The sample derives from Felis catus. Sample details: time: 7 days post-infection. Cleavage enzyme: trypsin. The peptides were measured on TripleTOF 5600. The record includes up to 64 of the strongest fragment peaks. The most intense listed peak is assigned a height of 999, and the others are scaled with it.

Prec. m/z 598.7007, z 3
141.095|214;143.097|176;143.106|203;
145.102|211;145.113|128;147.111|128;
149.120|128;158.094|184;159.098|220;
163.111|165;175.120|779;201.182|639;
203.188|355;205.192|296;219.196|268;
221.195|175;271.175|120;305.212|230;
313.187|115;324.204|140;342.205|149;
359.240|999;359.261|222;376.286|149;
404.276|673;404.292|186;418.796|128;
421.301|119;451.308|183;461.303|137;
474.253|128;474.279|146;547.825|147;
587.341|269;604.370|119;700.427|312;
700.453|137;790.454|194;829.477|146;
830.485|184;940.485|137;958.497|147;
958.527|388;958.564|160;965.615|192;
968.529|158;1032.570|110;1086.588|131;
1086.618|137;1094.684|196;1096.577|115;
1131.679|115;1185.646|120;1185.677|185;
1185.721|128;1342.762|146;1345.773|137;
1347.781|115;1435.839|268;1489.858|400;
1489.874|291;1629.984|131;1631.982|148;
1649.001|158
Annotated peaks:
| m/z | ion |
|---|---|
| 175.120 | y1+ +R |
| 359.240 | y3+ +AI |
| 587.341 | y5+ +ID |
| 700.427 | y6+ +I |
| 829.477 | y7+ +E |
| 958.527 | y8+ +E |
| 404.276 | b1+ +[+304.2054]-V |
| 418.796 | b2++ +K[+304.2054] |
| 965.615 | b3+ +E |
| 1094.684 | b4+ +E |
| 547.825 | b4++ |
| 604.370 | b5++ +I |
| 1435.839 | b7+ +ID |
| 158.094 | y1-NH3+ |
| 271.175 | y2-NH3+ |
| 342.205 | y6-NH3++ |
| 1489.874 | b8-NH3+ |
| 376.286 | a1+ |
| 305.212 | cleaved tag |
Interpretation: [+304.2054]-VK[+304.2054]EEIIDAIR, confident
Modified residues: an iTRAQ 8-plex tag on the N-terminus and an iTRAQ 8-plex tag on K2
Molecular formula: C66[13C]14H140N20[15N]2O23
Monoisotopic mass: 1793.0872 Da
Explained intensity: 42%
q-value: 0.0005
Species: Felis catus
Observed mass: 1793.080 Da
Stretches of unproven order: I6-D7, A8-I9